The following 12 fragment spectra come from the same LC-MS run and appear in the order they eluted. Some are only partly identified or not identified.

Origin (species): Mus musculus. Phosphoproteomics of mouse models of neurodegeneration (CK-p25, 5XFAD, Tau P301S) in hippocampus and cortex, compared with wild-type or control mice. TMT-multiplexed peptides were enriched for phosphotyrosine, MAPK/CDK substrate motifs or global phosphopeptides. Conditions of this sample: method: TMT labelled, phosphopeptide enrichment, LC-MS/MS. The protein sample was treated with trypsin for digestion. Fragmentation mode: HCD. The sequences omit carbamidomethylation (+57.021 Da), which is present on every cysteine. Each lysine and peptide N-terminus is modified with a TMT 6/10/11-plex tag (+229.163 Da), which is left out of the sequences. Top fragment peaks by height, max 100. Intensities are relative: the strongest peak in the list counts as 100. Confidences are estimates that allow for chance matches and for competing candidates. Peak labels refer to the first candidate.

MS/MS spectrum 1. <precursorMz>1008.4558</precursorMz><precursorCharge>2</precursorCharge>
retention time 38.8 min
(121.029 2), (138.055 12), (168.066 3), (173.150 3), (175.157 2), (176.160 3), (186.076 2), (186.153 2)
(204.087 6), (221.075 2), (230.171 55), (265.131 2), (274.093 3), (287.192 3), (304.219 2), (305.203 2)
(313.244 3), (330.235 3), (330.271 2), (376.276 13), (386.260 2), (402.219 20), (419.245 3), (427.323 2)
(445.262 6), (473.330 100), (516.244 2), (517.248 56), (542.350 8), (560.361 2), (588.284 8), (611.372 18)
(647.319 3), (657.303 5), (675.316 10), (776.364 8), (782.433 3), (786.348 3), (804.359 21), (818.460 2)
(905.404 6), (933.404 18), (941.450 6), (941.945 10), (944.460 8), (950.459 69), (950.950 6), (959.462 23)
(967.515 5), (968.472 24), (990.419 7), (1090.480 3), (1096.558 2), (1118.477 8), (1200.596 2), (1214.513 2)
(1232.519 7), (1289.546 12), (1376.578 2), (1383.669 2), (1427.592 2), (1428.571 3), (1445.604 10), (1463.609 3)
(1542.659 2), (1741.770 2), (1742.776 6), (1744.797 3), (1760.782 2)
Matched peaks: 376.28 y1 +K; 473.33 y2 +P; 287.19 b1 +G; 402.22 b2 +D; 517.25 b3 +D; 588.28 b4 +A; 675.32 b5 +S; 804.36 b6 +E; 933.40 b7 +E; 990.42 b8 +G; 1118.48 b9 +Q; 1232.52 b10 +N; 1289.55 b11 +G; 1376.58 b12 +S; 542.35 y3-H3PO4; 657.30 b5-H2O; 786.35 b6-H2O; 1214.51 b10-H2O; 1445.60 b13-H3PO4; 1542.66 b14-H3PO4; 647.32 a5; 776.36 a6; 905.40 a7; 1090.48 a9; 959.46 prec-H3PO4++; 230.17 whole tag
Best match: GDDASEEGQNGSS(+79.97)PK
Confidence: 90%
Other candidates: GDDASEEGQNGS(+79.97)SPK (10%)
The doubt is over which residue is modified.
Mods: phosphorylation on S13 | Formula: C72[13C]8H129N20[15N]2O36P | Monoisotopic mass: 2014.8887 Da | Share of listed intensity explained: 62% | Bond coverage: 14 of 14 | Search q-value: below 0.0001

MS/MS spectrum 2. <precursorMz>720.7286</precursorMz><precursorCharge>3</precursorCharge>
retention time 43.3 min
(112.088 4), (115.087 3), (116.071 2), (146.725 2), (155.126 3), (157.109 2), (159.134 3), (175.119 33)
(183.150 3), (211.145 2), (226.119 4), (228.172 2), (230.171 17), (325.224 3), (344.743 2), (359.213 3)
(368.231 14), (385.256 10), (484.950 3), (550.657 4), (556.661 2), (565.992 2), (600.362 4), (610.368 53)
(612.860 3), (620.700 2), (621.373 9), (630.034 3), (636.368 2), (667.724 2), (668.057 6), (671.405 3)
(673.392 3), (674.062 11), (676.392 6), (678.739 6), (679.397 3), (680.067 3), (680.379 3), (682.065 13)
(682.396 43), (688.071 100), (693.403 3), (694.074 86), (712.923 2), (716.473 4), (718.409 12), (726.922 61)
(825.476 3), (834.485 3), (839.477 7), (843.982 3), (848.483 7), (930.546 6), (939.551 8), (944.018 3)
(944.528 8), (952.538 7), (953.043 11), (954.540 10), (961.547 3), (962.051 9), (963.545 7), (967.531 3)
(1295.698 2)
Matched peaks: 175.12 y1 +R; 385.26 y3 +PL; 610.37 y5 +PQ; 359.21 b1 +E; 716.47 b2 +K; 621.37 b7++; 157.11 y1-H2O; 368.23 y3-NH3; 693.40 y6-H3PO4; 612.86 b7-NH3++; 676.39 b8-H2O++; 726.92 b9-H3PO4++; 839.48 b11-H3PO4++; 688.07 prec-H3PO4+++; 183.15 int. PL-CO; 211.15 int. PL; 226.12 int. PQ; 112.09 Imm-R-NH3; 230.17 whole tag
Best match: EKPQSGRQT(+79.97)PQPLR
Confidence: 99%
Other candidates: none
Mods: phosphorylation on T9 | Formula: C84[13C]8H157N26[15N]2O29P | Monoisotopic mass: 2159.1618 Da | Share of listed intensity explained: 51% | Bond coverage: 6 of 13 | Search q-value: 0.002

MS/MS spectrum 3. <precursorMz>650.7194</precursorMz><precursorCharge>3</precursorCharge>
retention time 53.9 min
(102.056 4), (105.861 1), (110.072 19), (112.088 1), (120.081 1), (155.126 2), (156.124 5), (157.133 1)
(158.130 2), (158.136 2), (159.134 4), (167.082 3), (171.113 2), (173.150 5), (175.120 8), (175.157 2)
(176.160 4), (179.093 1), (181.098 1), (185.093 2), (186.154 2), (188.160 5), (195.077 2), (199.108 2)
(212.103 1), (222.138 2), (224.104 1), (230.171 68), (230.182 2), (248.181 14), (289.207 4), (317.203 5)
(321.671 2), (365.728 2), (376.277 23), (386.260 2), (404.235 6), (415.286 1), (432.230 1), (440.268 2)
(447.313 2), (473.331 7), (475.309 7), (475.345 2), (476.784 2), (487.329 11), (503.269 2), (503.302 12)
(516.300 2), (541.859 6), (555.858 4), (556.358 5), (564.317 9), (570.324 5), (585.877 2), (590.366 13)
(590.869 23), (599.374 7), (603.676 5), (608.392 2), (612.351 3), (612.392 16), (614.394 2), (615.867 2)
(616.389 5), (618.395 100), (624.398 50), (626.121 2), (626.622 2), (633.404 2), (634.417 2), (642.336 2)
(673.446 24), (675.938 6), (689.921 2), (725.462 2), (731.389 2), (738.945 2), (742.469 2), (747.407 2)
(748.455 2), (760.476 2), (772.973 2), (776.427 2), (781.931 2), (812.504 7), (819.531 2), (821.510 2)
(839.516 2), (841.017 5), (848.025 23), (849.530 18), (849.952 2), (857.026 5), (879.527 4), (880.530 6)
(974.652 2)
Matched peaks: 376.28 y1 +K; 475.35 y2 +V; 673.45 y4 +PT; 317.20 b1 +S; 404.24 b2 +S; 503.30 b3 +V; 616.39 b4 +I; 487.33 b5++ +K; 555.86 b6++ +H; 742.47 y5-H3PO4; 879.53 y6-H3PO4; 440.27 y6-H3PO4++; 590.37 b7-H3PO4++; 289.21 a1; 475.31 a3; 110.07 Imm-H; 230.17 whole tag; 556.36 b6++ isotope
Best match: SSVIKHS(+79.97)PTVK
Confidence: 99%
Other candidates: none
Mods: phosphorylation on S7 | Formula: C76[13C]12H152N18[15N]3O25P | Monoisotopic mass: 1949.1319 Da | Share of listed intensity explained: 33% | Bond coverage: 9 of 10

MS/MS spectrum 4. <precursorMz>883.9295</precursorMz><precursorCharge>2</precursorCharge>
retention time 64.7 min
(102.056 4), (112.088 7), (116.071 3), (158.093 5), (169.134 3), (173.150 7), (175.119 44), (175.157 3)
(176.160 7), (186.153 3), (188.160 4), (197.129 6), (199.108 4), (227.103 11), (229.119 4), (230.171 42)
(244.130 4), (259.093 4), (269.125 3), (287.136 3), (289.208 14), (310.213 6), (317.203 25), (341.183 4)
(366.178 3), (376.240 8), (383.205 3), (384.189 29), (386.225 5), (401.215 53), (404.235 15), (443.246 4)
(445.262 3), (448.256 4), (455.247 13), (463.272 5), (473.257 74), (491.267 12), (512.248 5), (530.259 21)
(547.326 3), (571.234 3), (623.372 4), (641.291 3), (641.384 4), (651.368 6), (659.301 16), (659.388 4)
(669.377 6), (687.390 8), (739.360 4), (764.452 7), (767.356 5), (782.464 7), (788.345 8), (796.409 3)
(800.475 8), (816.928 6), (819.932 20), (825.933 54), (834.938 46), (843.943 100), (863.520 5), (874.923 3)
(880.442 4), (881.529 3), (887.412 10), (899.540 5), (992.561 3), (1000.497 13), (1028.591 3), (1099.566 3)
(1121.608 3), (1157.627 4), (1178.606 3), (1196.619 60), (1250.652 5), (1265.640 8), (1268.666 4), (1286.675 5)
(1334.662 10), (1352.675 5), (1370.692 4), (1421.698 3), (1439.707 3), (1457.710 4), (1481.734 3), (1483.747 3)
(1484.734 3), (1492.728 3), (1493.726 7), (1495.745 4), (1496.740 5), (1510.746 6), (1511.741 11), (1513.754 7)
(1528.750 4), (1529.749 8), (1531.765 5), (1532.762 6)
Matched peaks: 175.12 y1 +R; 401.22 y3 +PE; 530.26 y4 +E; 659.30 y5 +E; 788.35 y6 +E; 887.41 y7 +V; 1000.50 y8 +L; 1099.57 y9 +V; 1196.62 y10 +P; 317.20 b1 +S; 404.24 b2 +S; 571.23 b3 +S(+79.97); 767.36 b5 +PV; 880.44 b6 +L; 158.09 y1-NH3; 287.14 y2-NH3; 383.21 y3-H2O; 384.19 y3-NH3; 512.25 y4-H2O; 641.29 y5-H2O; 1178.61 y10-H2O; 1265.64 y11-H3PO4; 1352.68 y12-H3PO4; 386.23 b2-H2O; 473.26 b3-H3PO4; 669.38 b5-H3PO4; 782.46 b6-H3PO4; 881.53 b7-H3PO4; 1268.67 b10-H3PO4; 289.21 a1; 376.24 a2; 739.36 a5; 834.94 prec-H3PO4++; 874.92 prec-H2O++; 169.13 int. PV-CO; 197.13 int. PV; 199.11 int. EP-CO; 227.10 int. EP; 229.12 int. VE; 259.09 int. EE; 310.21 int. PVL; 102.06 Imm-E; 112.09 Imm-R-NH3; 230.17 whole tag
Best match: SSS(+79.97)PVLVEEEPER
Confidence: 99%
Other candidates: none
Mods: phosphorylation on S3 | Formula: C69[13C]4H121N17[15N]O30P | Monoisotopic mass: 1765.8338 Da | Share of listed intensity explained: 58% | Bond coverage: 11 of 12

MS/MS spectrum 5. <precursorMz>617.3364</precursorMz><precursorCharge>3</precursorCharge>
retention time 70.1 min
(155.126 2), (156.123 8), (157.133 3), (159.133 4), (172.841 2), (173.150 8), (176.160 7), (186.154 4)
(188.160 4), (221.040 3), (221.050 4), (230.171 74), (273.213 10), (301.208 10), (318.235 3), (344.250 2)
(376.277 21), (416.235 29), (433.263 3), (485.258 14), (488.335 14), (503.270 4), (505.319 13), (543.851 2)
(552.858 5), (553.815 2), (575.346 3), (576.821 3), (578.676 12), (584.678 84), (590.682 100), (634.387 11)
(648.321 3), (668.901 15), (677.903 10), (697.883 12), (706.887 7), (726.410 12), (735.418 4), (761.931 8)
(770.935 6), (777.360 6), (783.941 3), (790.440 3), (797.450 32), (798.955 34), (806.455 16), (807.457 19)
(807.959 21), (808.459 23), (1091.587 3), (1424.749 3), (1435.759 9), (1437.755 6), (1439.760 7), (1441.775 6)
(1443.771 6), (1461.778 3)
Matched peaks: 376.28 y1 +K; 505.32 y2 +E; 488.34 y4++ +KL; 552.86 y5++ +E; 634.39 y6++ +Y; 301.21 b1 +A; 416.24 b2 +D; 543.85 y5-H2O++; 668.90 y7-H3PO4++; 726.41 y8-H3PO4++; 485.26 b3-H3PO4; 648.32 b4-H3PO4; 777.36 b5-H3PO4; 273.21 a1; 584.68 prec-H3PO4+++; 230.17 whole tag
Best match: ADS(+79.97)YEKLEK
Confidence: 99%
Other candidates: none
Mods: phosphorylation on S3 | Formula: C71[13C]12H136N14[15N]3O27P | Monoisotopic mass: 1848.9843 Da | Share of listed intensity explained: 43% | Bond coverage: 7 of 8 | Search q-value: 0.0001

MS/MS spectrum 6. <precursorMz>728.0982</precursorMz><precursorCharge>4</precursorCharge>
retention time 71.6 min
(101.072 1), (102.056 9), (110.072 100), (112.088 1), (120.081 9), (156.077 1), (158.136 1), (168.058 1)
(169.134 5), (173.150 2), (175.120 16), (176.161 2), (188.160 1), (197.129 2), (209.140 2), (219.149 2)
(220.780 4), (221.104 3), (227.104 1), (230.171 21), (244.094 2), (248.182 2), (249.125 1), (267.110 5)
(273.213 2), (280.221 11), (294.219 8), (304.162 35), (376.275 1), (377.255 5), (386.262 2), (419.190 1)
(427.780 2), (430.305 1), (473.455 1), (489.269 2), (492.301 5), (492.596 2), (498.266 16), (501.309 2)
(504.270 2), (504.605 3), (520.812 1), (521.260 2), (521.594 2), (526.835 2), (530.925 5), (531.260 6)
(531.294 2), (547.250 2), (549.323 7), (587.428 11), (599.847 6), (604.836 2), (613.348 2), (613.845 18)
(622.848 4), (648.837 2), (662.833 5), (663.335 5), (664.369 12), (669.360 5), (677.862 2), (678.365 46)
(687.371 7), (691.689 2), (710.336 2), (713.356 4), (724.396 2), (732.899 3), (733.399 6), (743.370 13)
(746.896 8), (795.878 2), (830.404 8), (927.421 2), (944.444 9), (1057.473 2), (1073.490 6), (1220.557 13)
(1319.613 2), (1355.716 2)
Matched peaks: 175.12 y1 +R; 304.16 y2 +E; 419.19 y3 +D; 547.25 y4 +Q; 743.37 y6 +PV; 830.40 y7 +S; 944.44 y8 +N; 1073.49 y9 +E; 1220.56 y10 +F; 1319.61 y11 +V; 587.43 b1 +K; 294.22 b1++; 662.83 b8++; 795.88 b10++ +EH; 530.93 b10+++; 927.42 y8-NH3; 377.26 b3-H3PO4++; 427.78 b4-H3PO4++; 492.30 b5-H3PO4++; 520.81 b6-H3PO4++; 549.32 b7-H3PO4++; 613.85 b8-H3PO4++; 1355.72 b9-H3PO4; 678.37 b9-H3PO4++; 746.90 b10-H3PO4++; 169.13 int. PV-CO; 197.13 int. PV; 244.09 int. EN; 267.11 int. EH; 101.07 Imm-Q; 102.06 Imm-E; 110.07 Imm-H; 112.09 Imm-R-NH3; 120.08 Imm-F; 230.17 whole tag; 531.26 b10+++ isotope; 663.34 b8++ isotope
Best match: KPS(+79.97)TEGGEEHVFENSPVQDER
Confidence: 75%
Other candidates: KPST(+79.97)EGGEEHVFENSPVQDER (25%)
The doubt is over which residue is modified.

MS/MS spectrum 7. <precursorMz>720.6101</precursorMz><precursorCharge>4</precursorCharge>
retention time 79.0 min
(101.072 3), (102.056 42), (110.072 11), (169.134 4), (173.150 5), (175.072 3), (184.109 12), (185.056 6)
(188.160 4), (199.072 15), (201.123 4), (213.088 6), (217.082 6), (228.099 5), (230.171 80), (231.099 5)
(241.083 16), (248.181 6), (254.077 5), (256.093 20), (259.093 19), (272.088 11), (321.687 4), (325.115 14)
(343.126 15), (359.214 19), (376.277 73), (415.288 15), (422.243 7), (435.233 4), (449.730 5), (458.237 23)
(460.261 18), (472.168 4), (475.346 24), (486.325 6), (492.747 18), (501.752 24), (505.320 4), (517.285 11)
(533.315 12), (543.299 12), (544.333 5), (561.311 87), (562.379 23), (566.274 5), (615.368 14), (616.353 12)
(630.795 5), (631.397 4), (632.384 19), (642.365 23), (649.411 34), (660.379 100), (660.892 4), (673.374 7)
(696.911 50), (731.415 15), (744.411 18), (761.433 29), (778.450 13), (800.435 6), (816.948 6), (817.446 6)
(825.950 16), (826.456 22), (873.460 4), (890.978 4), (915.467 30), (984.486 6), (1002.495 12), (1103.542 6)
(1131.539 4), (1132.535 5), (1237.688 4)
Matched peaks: 376.28 y1 +K; 475.35 y2 +V; 562.38 y3 +S; 649.41 y4 +S; 778.45 y5 +E; 696.91 y9++; 761.43 y10++ +E; 825.95 y11++ +E; 359.21 b1 +E; 460.26 b2 +T; 561.31 b3 +T; 660.38 b4 +V; 731.42 b5 +A; 631.40 y4-H2O; 632.38 y4-NH3; 816.95 y11-H2O++; 817.45 y11-NH3++; 543.30 b3-H2O; 642.37 b4-H2O; 800.44 b6-H3PO4; 915.47 b7-H3PO4; 1002.50 b8-H3PO4; 1131.54 b9-H3PO4; 533.32 a3; 175.07 int. SS; 199.07 int. SE-H2O; 201.12 int. TV; 217.08 int. SE; 231.10 int. EE-CO; 241.08 int. EE-H2O; 259.09 int. EE; 415.29 int. GK; 486.33 int. AGK; 544.33 int. GKE; 615.37 int. EAGK; 616.35 int. KEE; 673.37 int. GKEE; 102.06 Imm-E; 230.17 whole tag; 826.46 y11++ isotope; 1132.54 b9-H3PO4 isotope
Best match: ETTVAS(+79.97)DSEEEAGKEESSVK
Confidence: 90%
Other candidates: ETTVASDS(+79.97)EEEAGKEESSVK (10%)
The doubt is over which residue is modified.
Mods: phosphorylation on S6 | Formula: C108[13C]12H199N25[15N]3O50P | Monoisotopic mass: 2878.3941 Da | Share of listed intensity explained: 76% | Bond coverage: 13 of 19 | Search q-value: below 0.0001

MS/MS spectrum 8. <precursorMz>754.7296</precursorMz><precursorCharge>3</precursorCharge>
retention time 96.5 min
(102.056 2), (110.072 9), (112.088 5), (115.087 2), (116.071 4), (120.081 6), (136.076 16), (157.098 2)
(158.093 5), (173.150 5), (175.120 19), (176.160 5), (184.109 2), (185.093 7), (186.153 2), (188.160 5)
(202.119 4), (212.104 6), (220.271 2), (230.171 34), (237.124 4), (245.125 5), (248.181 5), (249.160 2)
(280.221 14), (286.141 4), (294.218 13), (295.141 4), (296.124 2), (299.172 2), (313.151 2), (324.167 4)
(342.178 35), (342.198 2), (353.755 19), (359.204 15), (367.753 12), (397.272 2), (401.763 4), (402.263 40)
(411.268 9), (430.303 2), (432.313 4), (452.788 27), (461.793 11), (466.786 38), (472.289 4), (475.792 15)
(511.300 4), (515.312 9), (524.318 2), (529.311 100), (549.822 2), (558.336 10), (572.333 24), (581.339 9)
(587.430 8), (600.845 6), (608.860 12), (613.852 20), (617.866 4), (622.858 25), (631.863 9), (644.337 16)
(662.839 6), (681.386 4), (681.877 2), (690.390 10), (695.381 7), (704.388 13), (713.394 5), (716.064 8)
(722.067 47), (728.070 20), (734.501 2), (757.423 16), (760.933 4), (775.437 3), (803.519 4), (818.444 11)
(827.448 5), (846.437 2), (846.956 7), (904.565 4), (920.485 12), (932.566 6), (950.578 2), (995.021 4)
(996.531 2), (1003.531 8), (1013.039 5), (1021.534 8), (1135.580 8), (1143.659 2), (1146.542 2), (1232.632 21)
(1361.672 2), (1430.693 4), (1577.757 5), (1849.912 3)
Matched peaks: 175.12 y1 +R; 359.20 y3 +PS; 472.29 y4 +L; 529.31 y5 +G; 644.34 y6 +D; 757.42 y7 +I; 920.49 y8 +Y; 1021.53 y9 +T; 1135.58 y10 +N; 1232.63 y11 +P; 1361.67 y12 +E; 587.43 b1 +K; 294.22 b1++; 734.50 b2 +F; 367.75 b2++; 158.09 y1-NH3; 245.13 y2-NH3; 342.18 y3-NH3; 511.30 y5-H2O; 1003.53 y9-H2O; 1430.69 y13-H3PO4; 1577.76 y14-H3PO4; 803.52 b3-H3PO4; 402.26 b3-H3PO4++; 932.57 b4-H3PO4; 466.79 b4-H3PO4++; 515.31 b5-H3PO4++; 1143.66 b6-H3PO4; 572.33 b6-H3PO4++; 622.86 b7-H3PO4++; 662.84 b7-H2O++; 704.39 b8-H3PO4++; 760.93 b9-H3PO4++; 818.44 b10-H3PO4++; 846.96 b11-H3PO4++; 722.07 prec-H3PO4+++; 157.10 int. PS-CO; 184.11 int. PN-CO; 185.09 int. PS; 212.10 int. PN; 286.14 int. IDG; 295.14 int. PNT-H2O; 313.15 int. PNT; 102.06 Imm-E; 112.09 Imm-R-NH3; 120.08 Imm-F; 136.08 Imm-Y; 230.17 whole tag
Best match: KFS(+79.97)EPNTYIDGLPSR
Confidence: 99%
Other candidates: none
Mods: phosphorylation on S3 | Formula: C93[13C]8H159N22[15N]2O32P | Monoisotopic mass: 2261.1499 Da | Share of listed intensity explained: 67% | Bond coverage: 13 of 14 | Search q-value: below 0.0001

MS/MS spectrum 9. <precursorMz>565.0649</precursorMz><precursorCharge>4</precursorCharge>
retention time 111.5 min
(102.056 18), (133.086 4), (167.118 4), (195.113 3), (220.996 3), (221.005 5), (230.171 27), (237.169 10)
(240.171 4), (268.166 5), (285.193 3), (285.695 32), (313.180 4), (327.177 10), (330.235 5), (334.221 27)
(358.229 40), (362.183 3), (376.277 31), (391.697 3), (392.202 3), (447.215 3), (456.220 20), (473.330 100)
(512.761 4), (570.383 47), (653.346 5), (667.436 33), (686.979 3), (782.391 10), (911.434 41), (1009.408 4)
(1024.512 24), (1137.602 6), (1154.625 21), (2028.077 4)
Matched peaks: 376.28 y1 +K; 473.33 y2 +P; 237.17 y2++; 570.38 y3 +P; 285.70 y3++; 667.44 y4 +P; 334.22 y4++; 167.12 int. PP-CO; 195.11 int. PP; 230.17 whole tag
Best match: KGAGTSFGTS(+79.97)SAPPPK
Confidence: 25%
Other candidates: KGAGTS(+79.97)FGTSSAPPPK (20%); KGAGTSFGTSS(+79.97)APPPK (15%); KGAGTSFGT(+79.97)SSAPPPK (15%); none of these (25%)
The doubt is over which residue is modified.

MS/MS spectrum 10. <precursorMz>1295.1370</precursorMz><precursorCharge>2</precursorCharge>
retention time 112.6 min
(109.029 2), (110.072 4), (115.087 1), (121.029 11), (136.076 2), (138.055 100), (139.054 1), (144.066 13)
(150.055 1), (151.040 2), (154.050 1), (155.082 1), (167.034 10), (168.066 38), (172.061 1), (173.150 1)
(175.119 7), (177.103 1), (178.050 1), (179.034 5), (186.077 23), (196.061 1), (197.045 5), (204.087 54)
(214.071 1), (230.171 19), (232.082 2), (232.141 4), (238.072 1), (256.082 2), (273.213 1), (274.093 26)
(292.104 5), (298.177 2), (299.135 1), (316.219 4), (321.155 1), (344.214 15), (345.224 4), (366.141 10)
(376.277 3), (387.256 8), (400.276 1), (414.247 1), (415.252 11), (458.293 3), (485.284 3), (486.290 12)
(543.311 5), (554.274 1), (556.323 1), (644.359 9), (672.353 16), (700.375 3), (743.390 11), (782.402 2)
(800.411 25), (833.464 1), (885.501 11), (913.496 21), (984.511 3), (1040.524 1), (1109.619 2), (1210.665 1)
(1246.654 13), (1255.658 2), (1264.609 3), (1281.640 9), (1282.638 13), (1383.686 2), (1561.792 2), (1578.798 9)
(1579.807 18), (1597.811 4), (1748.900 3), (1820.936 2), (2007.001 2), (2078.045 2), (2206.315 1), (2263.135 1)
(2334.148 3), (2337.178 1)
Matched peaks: 175.12 y1 +R; 232.14 y2 +G; 345.22 y3 +L; 344.21 b1 +N; 415.25 b2 +A; 486.29 b3 +A; 543.31 b4 +G; 672.35 b5 +E; 743.39 b6 +A; 800.41 b7 +G; 913.50 b8 +L; 1109.62 b10 +PV; 1210.67 b11 +T; 2007.00 b20; 2078.05 b21 +A; 414.25 y4-H3PO4; 485.28 y5-H3PO4; 556.32 y6-H3PO4; 700.38 y8-H3PO4; 1040.52 y11-H3PO4; 1281.64 y14-H3PO4; 1578.80 y17-H3PO4; 1748.90 y19-H3PO4; 782.40 b7-H2O; 316.22 a1; 387.26 a2; 458.29 a3; 644.36 a5; 885.50 a8; 298.18 int. PVT; 299.14 int. PGSG; 230.17 whole tag; 1282.64 y14-H3PO4 isotope
Best match: NAAGEAGLPVTPGSGPWGSAAS(+79.97)LGR
Confidence: 99%
Other candidates: none
Mods: phosphorylation on S22 | Formula: C106[13C]4H175N31[15N]O38P | Monoisotopic mass: 2588.2587 Da | Share of listed intensity explained: 38% | Bond coverage: 15 of 24 | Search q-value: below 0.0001

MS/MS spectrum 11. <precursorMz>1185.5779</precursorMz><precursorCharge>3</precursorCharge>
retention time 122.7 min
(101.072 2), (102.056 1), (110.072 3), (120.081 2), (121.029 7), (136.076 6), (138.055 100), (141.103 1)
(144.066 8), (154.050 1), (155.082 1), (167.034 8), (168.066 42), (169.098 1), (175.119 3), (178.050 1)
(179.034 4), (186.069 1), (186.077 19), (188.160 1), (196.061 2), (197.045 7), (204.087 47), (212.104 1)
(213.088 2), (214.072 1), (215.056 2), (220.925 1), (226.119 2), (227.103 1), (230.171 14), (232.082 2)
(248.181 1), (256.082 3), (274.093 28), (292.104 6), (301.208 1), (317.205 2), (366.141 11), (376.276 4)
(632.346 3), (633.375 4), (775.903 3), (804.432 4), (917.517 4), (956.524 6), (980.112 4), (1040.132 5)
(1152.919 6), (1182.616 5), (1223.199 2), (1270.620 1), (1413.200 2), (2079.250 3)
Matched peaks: 175.12 y1 +R; 633.38 y5; 956.52 y8 +PPE; 1182.62 y10 +PE; 775.90 y13++ +PRD; 317.21 b1 +S; 632.35 b4 +VTD; 804.43 b6 +TA; 917.52 b7 +L; 1270.62 y23-H3PO4++; 1413.20 y26-H3PO4++; 1152.92 prec-H3PO4+++; 101.07 Imm-Q; 102.06 Imm-E; 120.08 Imm-F; 136.08 Imm-Y; 230.17 whole tag
Best match: SVTDTALPGQSSGPFYS(+79.97)PRDPEPPEPLTFR
Confidence: 60%
Other candidates: SVTDTALPGQS(+79.97)SGPFYSPRDPEPPEPLTFR (15%); SVTDTALPGQSS(+79.97)GPFYSPRDPEPPEPLTFR (15%)
The doubt is over which residue is modified.

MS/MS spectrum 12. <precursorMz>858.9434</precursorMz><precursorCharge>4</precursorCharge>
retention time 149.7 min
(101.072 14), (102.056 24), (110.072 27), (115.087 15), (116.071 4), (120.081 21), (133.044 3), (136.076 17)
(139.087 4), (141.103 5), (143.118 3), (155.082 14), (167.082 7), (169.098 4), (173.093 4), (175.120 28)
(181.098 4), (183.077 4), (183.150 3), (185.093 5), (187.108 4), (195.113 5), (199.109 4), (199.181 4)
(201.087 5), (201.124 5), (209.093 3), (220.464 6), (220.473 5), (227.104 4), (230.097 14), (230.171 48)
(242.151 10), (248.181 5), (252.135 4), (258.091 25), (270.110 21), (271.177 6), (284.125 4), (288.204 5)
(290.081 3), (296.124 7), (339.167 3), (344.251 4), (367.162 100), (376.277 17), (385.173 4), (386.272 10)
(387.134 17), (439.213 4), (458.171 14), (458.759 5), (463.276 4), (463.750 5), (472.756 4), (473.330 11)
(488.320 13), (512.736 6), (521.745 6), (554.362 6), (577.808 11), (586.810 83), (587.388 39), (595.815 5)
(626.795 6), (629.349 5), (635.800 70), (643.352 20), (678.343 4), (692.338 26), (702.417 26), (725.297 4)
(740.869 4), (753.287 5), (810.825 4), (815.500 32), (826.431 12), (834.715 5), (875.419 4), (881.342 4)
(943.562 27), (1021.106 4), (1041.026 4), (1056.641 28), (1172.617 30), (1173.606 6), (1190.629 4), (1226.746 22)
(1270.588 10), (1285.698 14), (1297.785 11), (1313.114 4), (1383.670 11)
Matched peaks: 175.12 y1 +R; 288.20 y2 +L; 488.32 y4 +SL; 587.39 y5 +V; 702.42 y6 +D; 815.50 y7 +L; 943.56 y8 +Q; 1056.64 y9 +L; 1226.75 y11 +GL; 1297.79 y12 +A; 386.27 b1 +R; 521.75 b7++; 1270.59 b9 +LD; 635.80 b9++; 1383.67 b10 +L; 692.34 b10++; 740.87 b11++ +P; 875.42 b14++ +PGD; 271.18 y2-NH3; 463.28 y8-H2O++; 554.36 b3-H2O; 472.76 b7-H3PO4++; 512.74 b7-H2O++; 1172.62 b9-H3PO4; 586.81 b9-H3PO4++; 626.80 b9-H2O++; 1285.70 b10-H3PO4; 643.35 b10-H3PO4++; 826.43 b14-H3PO4++; 155.08 int. PG; 169.10 int. VS-H2O; 173.09 int. EA-CO; 183.08 int. EA-H2O; 187.11 int. VS; 195.11 int. PP; 201.09 int. EA; 201.12 int. SL; 230.10 int. PC-CO; 242.15 int. LQ; 252.14 int. PPG; 258.09 int. PC; 270.11 int. PGD; 290.08 int. CE; 367.16 int. PPGD; 387.13 int. PCE; 458.17 int. PCEA; 101.07 Imm-Q; 102.06 Imm-E; 133.04 Imm-C(cam); 230.17 whole tag
Best match: RVSSS(+79.97)SELDLPPGDPCEAGLLQLDVSLLR
Confidence: 30%
Other candidates: RVS(+79.97)SSSELDLPPGDPCEAGLLQLDVSLLR (25%); RVSSSS(+79.97)ELDLPPGDPCEAGLLQLDVSLLR (20%); RVSS(+79.97)SSELDLPPGDPCEAGLLQLDVSLLR (20%)
The doubt is over which residue is modified.